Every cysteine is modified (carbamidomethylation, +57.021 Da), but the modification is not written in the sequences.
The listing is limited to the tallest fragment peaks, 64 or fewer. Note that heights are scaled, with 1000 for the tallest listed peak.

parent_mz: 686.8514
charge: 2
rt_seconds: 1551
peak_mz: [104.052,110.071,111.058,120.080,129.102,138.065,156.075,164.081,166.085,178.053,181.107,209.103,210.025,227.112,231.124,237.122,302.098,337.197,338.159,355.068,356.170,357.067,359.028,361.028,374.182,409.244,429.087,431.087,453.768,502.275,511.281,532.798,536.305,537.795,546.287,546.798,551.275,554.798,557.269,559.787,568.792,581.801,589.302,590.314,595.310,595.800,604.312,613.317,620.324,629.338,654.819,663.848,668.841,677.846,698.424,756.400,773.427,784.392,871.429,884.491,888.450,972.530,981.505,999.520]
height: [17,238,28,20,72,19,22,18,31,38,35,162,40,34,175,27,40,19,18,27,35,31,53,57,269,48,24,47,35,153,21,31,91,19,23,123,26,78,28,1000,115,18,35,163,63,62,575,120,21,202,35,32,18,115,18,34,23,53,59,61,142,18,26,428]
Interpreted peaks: imm(H) (110.071), imm(F) (120.080), y1 (166.085), internal HA-CO (181.107), internal HA (209.103), y2 (237.122), b3 (302.098), internal KHA (337.197), y3-H2O (356.170), y3 (374.182), y4 (502.275), y9²⁺ (536.305), b5 (557.269), b10-H2O²⁺ (559.787), b10²⁺ (568.792), y5 (589.302), b11-H2O²⁺ (595.310), b11-NH3²⁺ (595.800), b11²⁺ (604.312), y11-H2O²⁺ (620.324), y11²⁺ (629.338), precursor-H2O²⁺ (677.846), a7 (756.400), b7 (784.392), b8 (871.429), y8 (972.530), b9-H2O (981.505), b9 (999.520)
Candidate: DGEVRQVSKHAF
Certainty: 99%
Other possibilities: -
PTMs: none
Precursor error: -0.9 ppm
Matched intensity: 69%
From protein: Ubiquitin carboxyl-terminal hydrolase 5 (USP5, P45974)
Location: 170-181
Species: Homo sapiens
Measured neutral mass: 1371.688 Da
Residues the ladder does not order: G2-E3, Q6-V7

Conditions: In terms of species, the sample is from Homo sapiens. The sample: material: prefrontal cortex, sarkosyl-insoluble filament extract; clinical group: FTLD-TDP type C; extract: sarkosyl-insoluble, chymotrypsin digest; fraction: 2. Proteolysis was carried out with chymotrypsin. Mass spectrometer Q Exactive Plus, fragmentation HCD.